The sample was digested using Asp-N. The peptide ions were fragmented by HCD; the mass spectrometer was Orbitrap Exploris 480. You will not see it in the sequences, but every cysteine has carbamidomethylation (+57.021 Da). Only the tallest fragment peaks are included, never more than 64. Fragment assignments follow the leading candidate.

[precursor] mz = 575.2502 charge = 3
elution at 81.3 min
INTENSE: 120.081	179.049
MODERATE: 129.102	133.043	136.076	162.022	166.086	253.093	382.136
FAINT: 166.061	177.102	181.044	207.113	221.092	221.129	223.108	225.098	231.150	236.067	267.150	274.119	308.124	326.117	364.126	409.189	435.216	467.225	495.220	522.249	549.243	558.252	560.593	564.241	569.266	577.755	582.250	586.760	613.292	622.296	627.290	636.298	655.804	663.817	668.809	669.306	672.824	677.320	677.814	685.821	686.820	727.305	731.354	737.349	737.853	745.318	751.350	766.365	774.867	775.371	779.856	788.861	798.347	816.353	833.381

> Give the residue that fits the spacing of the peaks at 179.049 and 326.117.
gap=147.068; residue=phenylalanine (F); residue mass=147.068

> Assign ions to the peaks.
y1 (179.049), y2 (326.117), b2 (253.093), b3 (382.136), b4 (495.220), b5 (582.250), b6 (745.318), b7 (816.353), b3-18 (364.126), b5-18 (564.241), b6-18 (727.305), b7-18 (798.347), a2 (225.098), a4 (467.225), internal YG (221.092), internal YGS (308.124), imm. F (120.081), imm. C(cam) (133.043), imm. Y (136.076)

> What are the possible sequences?
DHEISYAKYGSFFC, probability 0.99

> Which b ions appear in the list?
b2, b3, b4, b5, b6 and b7.